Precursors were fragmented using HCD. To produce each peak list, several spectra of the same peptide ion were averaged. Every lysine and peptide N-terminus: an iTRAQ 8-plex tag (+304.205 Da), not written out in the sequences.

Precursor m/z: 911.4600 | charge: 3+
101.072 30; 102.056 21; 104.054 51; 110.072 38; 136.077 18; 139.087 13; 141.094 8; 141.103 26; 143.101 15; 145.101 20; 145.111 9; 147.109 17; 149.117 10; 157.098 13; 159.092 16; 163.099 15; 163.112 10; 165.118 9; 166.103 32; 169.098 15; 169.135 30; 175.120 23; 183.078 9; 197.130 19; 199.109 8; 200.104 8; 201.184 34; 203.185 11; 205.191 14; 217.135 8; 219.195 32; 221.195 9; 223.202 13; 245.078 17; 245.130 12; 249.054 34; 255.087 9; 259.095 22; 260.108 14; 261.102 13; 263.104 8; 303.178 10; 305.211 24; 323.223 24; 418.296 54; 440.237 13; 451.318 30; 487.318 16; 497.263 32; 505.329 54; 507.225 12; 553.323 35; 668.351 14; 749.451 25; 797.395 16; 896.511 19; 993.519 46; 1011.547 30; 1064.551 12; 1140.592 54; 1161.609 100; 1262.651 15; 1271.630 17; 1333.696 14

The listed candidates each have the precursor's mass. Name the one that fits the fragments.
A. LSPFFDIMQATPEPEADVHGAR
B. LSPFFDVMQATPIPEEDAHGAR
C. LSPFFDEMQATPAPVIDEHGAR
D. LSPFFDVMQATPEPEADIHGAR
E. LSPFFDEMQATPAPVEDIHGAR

LSPFFDEMQATPAPVEDIHGAR, choice E. Ion matches (b and y): 8 for A, 8 for B, 17 for C, 10 for D and 19 for E.

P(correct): 99%
Peak assignments:
| m/z | ion |
|---|---|
| 101.072 | imm Q |
| 102.056 | imm E |
| 104.054 | imm M |
| 110.072 | imm H |
| 141.103 | internal-PA-CO |
| 169.098 | internal-PA |
| 169.135 | internal-PV-CO |
| 175.120 | y(1) |
| 197.130 | internal-PV |
| 199.109 | internal-TP |
| 200.104 | internal-QA |
| 217.135 | internal-PF-CO |
| 245.078 | internal-DE |
| 245.130 | internal-PF |
| 260.108 | internal-MQ |
| 263.104 | internal-FD |
| 303.178 | y(3) |
| 305.211 | tag ion |
| 418.296 | b(1) |
| 440.237 | y(4) |
| 487.318 | b(2)-H2O |
| 497.263 | y(9)^2 |
| 505.329 | b(2) |
| 507.225 | internal-PFFD |
| 553.323 | y(5) |
| 668.351 | y(6) |
| 749.451 | b(4) |
| 797.395 | y(7) |
| 896.511 | b(5) |
| 993.519 | y(9) |
| 1011.547 | b(6) |
| 1064.551 | y(10) |
| 1140.592 | b(7) |
| 1161.609 | y(11) |
| 1262.651 | y(12) |
| 1271.630 | b(8) |
| 1333.696 | y(13) |